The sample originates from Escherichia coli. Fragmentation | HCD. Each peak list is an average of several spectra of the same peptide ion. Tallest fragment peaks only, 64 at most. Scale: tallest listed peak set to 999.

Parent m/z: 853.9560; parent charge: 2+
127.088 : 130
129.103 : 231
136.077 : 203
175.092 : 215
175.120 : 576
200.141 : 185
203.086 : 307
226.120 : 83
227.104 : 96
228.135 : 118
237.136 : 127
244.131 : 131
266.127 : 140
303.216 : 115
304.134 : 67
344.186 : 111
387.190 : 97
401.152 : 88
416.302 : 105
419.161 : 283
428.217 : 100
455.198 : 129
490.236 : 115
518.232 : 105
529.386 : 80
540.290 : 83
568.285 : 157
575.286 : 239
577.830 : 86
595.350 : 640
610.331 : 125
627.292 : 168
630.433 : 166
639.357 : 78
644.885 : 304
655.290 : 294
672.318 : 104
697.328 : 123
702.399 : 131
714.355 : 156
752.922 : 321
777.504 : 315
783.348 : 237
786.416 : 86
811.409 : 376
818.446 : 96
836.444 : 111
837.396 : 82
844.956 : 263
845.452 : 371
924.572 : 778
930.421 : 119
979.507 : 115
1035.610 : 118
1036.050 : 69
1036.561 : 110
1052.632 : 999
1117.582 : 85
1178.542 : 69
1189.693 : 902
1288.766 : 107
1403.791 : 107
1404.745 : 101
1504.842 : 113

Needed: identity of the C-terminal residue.
R, that is, arginine.

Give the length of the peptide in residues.
A total of 14 residues.

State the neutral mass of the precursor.
In daltons, 1705.897, from (m/z − 1.00728) × 2.

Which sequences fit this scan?
AMTDVHQFFTLLKR
Match confidence: 99%

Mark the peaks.
175.092 → a2+
175.120 → y1+
203.086 → b2+
237.136 → int(VH)
266.127 → int(HQ)
303.216 → y2+
304.134 → b3+
401.152 → b4-H2O+
416.302 → y3+
419.161 → b4+
490.236 → a5+
518.232 → b5+
529.386 → y4+
595.350 → y9++
627.292 → a6+
630.433 → y5+
644.885 → y10++
655.290 → b6+
702.399 → y11++
752.922 → y12++
777.504 → y6+
783.348 → b7+
818.446 → y13++
844.956 → precursor-H2O++
845.452 → precursor-NH3++
924.572 → y7+
930.421 → b8+
1035.610 → y8-NH3+
1052.632 → y8+
1178.542 → b10+
1189.693 → y9+
1288.766 → y10+
1403.791 → y11+
1504.842 → y12+

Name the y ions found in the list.
y1, y2, y3, y4, y5, y6, y7, y8, y9, y10, y11, y12 and y13.